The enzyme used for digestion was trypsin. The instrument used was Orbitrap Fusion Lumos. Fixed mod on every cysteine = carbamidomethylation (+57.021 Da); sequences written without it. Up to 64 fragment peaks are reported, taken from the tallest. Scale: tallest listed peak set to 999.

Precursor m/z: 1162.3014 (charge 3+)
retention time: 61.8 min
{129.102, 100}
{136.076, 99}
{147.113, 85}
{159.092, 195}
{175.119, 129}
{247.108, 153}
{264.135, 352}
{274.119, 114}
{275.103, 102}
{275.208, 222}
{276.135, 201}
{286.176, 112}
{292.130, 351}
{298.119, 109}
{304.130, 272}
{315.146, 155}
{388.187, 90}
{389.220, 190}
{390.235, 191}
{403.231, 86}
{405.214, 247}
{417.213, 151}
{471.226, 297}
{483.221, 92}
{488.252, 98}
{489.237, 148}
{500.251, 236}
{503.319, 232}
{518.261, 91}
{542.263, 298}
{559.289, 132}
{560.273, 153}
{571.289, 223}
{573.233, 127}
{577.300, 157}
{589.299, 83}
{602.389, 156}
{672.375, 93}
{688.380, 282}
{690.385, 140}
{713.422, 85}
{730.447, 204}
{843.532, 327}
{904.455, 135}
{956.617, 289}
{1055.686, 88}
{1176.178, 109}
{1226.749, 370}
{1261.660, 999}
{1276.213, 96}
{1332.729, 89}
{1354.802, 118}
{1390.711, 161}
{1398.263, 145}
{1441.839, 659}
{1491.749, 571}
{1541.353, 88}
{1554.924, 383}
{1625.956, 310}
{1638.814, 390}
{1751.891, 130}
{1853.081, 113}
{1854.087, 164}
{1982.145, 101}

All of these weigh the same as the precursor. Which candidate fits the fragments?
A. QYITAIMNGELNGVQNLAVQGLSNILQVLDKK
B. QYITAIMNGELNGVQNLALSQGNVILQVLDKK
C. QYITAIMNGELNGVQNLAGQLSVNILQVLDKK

B

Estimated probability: 0.99
Labelled peaks:
y13 1441.839
y14 1554.924
y11 1226.749
a2 264.135
b2 292.130
y7 843.532
y15 1625.956
y8 956.617
b3 405.214
y4 503.319
y2 275.208
y6 730.447
y3 390.235
y17 13C 1854.087
b5 577.300
y5 602.389
b5-NH3 560.273
b4-NH3 489.237
y26++ 1398.263
b6 690.385
b5-H2O 559.289
y12 1354.802
b2-H2O 274.119
y17 1853.081
int(ITA) 286.176
b2-NH3 275.103
y1-H2O 129.102
imm Y 136.076
b4-H2O 488.252
b6-H2O 672.375
b3-NH3 388.187
y25++ 1332.729
y9 1055.686
y6-NH3 713.422
y1 147.113
Apparently also in the isolation window: WQEELFTEPFITDWVIDR [z=2] - y1 175.119, b2 315.146, y3 403.231, b4 573.233, y5 688.380, y7 904.455, y10 1261.660, y11 1390.711, y12 1491.749, y13 1638.814